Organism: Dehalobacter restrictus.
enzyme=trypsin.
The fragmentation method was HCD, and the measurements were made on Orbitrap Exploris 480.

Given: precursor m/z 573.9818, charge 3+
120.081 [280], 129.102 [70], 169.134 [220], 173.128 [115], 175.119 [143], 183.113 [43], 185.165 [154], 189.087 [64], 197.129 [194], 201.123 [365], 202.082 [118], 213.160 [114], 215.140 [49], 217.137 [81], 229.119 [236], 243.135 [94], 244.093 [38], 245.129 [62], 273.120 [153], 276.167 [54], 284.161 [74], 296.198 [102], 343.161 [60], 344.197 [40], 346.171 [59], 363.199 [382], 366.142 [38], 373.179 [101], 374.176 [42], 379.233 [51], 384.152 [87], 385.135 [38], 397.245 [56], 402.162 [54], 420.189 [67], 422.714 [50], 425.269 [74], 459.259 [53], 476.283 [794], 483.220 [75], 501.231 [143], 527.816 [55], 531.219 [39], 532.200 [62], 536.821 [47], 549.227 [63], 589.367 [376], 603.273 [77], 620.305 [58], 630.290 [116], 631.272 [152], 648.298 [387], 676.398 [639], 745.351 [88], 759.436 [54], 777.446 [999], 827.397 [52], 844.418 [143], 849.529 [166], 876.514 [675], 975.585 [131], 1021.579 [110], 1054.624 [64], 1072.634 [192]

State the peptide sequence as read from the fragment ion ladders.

The precursor, m/z 573.9818 with charge state 3+, has neutral mass 1718.924 Da.

The y ions, taken from the C-terminus, build up from water plus a proton (19.018):
y1 175.119: +156.101 = R
y2 276.167: +101.048 = T
y3 363.199: +87.032 = S
y4 476.283: +113.084 = L/I
y5 589.367: +113.084 = L/I
y6 676.398: +87.031 = S
y7 777.446: +101.048 = T
y8 876.514: +99.068 = V
y9 975.585: +99.071 = V
y10 1072.634: +97.049 = P
End of the y ladder to MH+: 647.30 = an unread stretch

Take a proton (1.007) as the start and read the b series from the N-terminus:
b2 229.119: +228.112 = possibly D + L/I, or E + V, or M + P (order not shown)
b3 343.161: +114.042 = N
b5 501.231: +158.070 = possibly A + S, or G + T (order not shown)
b6 648.298: +147.067 = F
b7 745.351: +97.053 = P
b8 844.418: +99.067 = V

Combined: [228.112]N[158.070]FPVVTSLLSTR. These steps give only the mass of each gap. Read L as L or I.

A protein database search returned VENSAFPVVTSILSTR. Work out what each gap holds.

228.112 = VE (calculated 228.111)
158.070 = SA (calculated 158.069)
The peptide's calculated mass is 1718.920 Da.

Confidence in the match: 0.99
Interpreted peaks: [(175.119, "y1"), (276.167, "y2"), (363.199, "y3"), (476.283, "y4"), (589.367, "y5"), (676.398, "y6"), (777.446, "y7"), (876.514, "y8"), (975.585, "y9"), (1072.634, "y10"), (536.821, "y10++"), (229.119, "b2"), (343.161, "b3"), (501.231, "b5"), (648.298, "b6"), (745.351, "b7"), (844.418, "b8"), (346.171, "y3-NH3"), (459.259, "y4-NH3"), (759.436, "y7-H2O"), (1054.624, "y10-H2O"), (527.816, "y10-H2O++"), (483.220, "b5-H2O"), (630.290, "b6-H2O"), (631.272, "b6-NH3"), (827.397, "b8-NH3"), (201.123, "a2"), (620.305, "a6"), (169.134, "PV-CO internal"), (189.087, "TS internal"), (197.129, "PV internal"), (202.082, "NS internal"), (244.093, "EN internal"), (245.129, "FP internal"), (273.120, "NSA internal"), (296.198, "PVV internal"), (344.197, "FPV internal"), (397.245, "PVVT internal"), (402.162, "ENSA internal"), (420.189, "NSAF internal"), (120.081, "imm(F)")]